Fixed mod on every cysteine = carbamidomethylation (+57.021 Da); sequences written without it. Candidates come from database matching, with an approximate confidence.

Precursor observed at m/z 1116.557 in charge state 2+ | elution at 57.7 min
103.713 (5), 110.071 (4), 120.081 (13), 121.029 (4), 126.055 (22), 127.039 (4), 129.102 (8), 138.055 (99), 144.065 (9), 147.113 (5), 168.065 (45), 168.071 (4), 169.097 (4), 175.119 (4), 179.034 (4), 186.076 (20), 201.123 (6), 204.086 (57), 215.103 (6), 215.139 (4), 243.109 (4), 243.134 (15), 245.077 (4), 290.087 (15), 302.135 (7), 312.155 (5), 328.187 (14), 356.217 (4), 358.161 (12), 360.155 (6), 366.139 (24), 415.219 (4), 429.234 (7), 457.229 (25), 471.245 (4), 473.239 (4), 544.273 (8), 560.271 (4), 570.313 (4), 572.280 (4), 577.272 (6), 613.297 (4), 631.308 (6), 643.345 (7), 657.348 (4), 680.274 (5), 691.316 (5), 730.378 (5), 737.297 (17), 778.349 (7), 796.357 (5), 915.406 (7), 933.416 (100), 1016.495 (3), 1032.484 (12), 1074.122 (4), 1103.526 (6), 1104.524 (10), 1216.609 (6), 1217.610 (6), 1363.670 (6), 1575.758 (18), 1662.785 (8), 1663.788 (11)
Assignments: immonium H 110.071, immonium F 120.081, b2 215.103, y2 243.109, b3 328.187, internal LEI 356.217, internal DLE 358.161, internal PDF 360.155, a4 429.234, b4 457.229, internal DLEI 471.245, internal PDFL 473.239, internal PDFLA 544.273, b5 570.313, internal PVGGHE 577.272, internal PDFLAV 643.345, b6 657.348, y6 680.274, y7 737.297, y9-H2O 915.406, y9 933.416, b9 1016.495, y10 1032.484, y11 1103.526, y12 1216.609, y12 iso1 1217.610, y13 1363.670, y15 1575.758, y16 1662.785, y16 iso1 1663.788
Rank 1: VDLEISPDFLAVPVGGHENSH, probability 0.90
Modified residues: none | Formula: C99H150N26O33 | From protein: Pregnancy zone protein (Pzp, Q61838) | Residues: 838-858 | Observed mass: 2231.099 Da | Termini: one end was not made by the enzyme | Residues the ladder does not order: V1-D2, P7-D8, P13-V14, G16-N19, S20-H21

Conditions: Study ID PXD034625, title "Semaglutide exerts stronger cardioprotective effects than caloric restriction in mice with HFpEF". Source species: Mus musculus. The protein sample was treated with trypsin for digestion. The peptide ions were fragmented by HCD.